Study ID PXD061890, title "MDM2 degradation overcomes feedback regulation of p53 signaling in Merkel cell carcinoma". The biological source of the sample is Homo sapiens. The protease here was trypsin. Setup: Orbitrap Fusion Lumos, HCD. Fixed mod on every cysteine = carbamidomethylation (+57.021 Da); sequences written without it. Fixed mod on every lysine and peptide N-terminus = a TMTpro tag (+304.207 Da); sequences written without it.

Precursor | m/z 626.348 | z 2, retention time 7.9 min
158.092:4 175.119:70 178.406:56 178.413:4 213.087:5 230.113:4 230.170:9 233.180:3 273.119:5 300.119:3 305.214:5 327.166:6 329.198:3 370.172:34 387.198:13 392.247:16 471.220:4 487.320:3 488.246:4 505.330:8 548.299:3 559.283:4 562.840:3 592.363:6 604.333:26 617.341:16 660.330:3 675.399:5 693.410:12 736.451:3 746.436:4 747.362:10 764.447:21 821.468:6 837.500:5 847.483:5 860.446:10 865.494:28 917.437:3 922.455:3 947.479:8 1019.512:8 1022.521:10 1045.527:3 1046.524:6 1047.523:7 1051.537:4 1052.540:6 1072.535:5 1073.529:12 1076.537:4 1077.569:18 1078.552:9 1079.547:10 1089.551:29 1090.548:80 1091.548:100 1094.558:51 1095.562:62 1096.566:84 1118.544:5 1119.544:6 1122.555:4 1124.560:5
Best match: SISTATPDR (0.99)
Modifications: only the fixed ones
Calculated mass: 1250.6791 Da
Source protein: Serine/threonine-protein kinase MARK1 (MARK1, Q9P0L2)
Residues: 593-601
Organism: Homo sapiens
Cleavage: one end was not made by the enzyme
Order not shown by the fragments: P7-D8
Marked peaks: y1-NH3 = 158.09; y1 = 175.12; y2-NH3 = 273.12; cleaved tag = 305.21; y3-NH3 = 370.17; y3 = 387.20; b1 = 392.25; y4-NH3 = 471.22; b2-H2O = 487.32; y4 = 488.25; b2 = 505.33; y5 = 559.28; b3 = 592.36; p-H2O^2+ = 617.34; y6 = 660.33; b4-H2O = 675.40; b4 = 693.41; a5 = 736.45; b5-H2O = 746.44; y7 = 747.36; b5 = 764.45; a6 = 837.50; b6-H2O = 847.48; y8 = 860.45; b6 = 865.49; b8 = 1077.57